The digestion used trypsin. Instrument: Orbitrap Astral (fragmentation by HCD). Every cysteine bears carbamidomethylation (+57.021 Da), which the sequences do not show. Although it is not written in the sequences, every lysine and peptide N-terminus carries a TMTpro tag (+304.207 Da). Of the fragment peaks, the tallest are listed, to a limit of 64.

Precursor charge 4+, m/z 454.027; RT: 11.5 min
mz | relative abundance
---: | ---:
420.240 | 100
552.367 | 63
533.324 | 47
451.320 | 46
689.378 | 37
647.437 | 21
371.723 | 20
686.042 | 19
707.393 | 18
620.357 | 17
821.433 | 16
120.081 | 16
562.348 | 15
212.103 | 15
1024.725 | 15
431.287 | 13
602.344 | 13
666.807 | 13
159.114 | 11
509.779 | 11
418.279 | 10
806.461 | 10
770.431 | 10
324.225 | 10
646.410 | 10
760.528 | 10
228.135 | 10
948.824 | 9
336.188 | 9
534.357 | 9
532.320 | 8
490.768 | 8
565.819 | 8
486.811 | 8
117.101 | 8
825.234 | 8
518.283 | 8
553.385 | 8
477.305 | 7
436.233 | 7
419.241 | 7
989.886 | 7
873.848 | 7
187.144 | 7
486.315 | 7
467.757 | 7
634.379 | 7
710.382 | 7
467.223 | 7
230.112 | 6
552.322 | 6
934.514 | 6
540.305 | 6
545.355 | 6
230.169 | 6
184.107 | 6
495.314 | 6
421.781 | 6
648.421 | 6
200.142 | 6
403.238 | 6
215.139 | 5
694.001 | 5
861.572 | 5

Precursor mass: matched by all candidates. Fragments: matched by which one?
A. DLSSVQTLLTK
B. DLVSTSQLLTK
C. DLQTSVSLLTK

A, namely DLSSVQTLLTK.

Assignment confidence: firm
Fragment ions: b1 = 420.240, y2 = 552.367, b2 = 533.324, y1 = 451.320, b4-H2O = 689.378, y3-H2O = 647.437, b4 = 707.393, b3 = 620.357, int. QT-H2O = 212.103, y5-H2O 2+ = 431.287, b3-H2O = 602.344, b5 = 806.461, y3-H2O 2+ = 324.225, y4-H2O = 760.528, int. VQ = 228.135, y2-H2O = 534.357, int. TL-CO = 187.144, int. QT = 230.112, b6 = 934.514, y6-H2O 2+ = 495.314, y3-NH3 = 648.421, int. TL = 215.139, y5-H2O = 861.572